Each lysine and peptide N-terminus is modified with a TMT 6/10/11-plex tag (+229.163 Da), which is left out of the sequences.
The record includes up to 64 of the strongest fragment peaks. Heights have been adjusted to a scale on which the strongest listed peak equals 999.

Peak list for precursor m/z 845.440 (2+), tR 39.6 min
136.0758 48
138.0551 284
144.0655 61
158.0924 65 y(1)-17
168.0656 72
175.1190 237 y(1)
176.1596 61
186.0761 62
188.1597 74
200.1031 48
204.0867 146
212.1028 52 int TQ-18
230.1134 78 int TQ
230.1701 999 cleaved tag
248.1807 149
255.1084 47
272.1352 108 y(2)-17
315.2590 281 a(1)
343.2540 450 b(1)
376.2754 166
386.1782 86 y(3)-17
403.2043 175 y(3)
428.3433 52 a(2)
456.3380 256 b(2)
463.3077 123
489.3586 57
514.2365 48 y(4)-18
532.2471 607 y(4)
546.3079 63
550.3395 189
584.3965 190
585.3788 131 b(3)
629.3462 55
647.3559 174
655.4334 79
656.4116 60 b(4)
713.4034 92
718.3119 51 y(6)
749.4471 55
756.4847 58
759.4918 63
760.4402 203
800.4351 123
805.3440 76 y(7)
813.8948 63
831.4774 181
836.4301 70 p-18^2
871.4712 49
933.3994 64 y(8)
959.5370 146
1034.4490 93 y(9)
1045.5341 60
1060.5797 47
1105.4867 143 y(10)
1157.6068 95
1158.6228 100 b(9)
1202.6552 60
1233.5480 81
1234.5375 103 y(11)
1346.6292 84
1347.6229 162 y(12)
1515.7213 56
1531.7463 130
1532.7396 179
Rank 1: LLEATQSADENNR [0.90]
PTMs: only the fixed ones | Share of listed intensity explained: 53% | Bond coverage: 10 of 12 | Protein: Tropomyosin-2 (Tm2, P09491) | Organism: Drosophila melanogaster | Precursor neutral mass: 1688.865 Da | Residues whose order the peaks leave open: A8-D9

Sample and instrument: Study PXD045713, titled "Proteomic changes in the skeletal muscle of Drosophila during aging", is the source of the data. The sample was taken from Drosophila melanogaster. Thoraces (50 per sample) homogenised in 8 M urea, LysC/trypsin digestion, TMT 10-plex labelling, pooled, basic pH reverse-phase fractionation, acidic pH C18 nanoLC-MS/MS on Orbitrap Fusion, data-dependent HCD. Experimental condition: run type: fraction series; strain: w1118; material: thorax (skeletal muscle), male; mixed conditions: age 1 week and 8 weeks; fraction: 13. Protease used: trypsin. Peptides were fragmented with HCD and the spectra were recorded on Orbitrap Fusion.